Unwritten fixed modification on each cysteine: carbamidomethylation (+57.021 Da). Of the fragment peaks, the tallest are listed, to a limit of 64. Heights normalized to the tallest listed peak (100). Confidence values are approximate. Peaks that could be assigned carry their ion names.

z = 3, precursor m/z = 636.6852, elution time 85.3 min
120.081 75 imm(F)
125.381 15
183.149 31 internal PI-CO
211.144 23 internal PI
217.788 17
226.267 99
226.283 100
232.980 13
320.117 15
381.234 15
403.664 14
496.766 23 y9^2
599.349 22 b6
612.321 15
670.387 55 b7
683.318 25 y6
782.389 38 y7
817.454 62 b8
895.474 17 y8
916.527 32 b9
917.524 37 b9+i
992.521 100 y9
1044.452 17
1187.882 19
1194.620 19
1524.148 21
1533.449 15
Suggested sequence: KGTIAQAFVPIVCGTAFK
Est. probability: 0.90
Modified residues: only the fixed ones
Formula: C88H142N22O23S
Theoretical neutral mass: 1907.0339 Da
Mass error: -0.1 ppm
Intensity explained: 58%
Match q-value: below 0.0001
Neutral mass: 1907.034 Da

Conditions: The study covers Synechocystis sp. PCC 6803 and Chlamydomonas reinhardtii. Sample conditions: extract: co-immunoprecipitation eluate, in-gel trypsin digest. The peptides come from proteins digested with trypsin. Fragmentation used: HCD.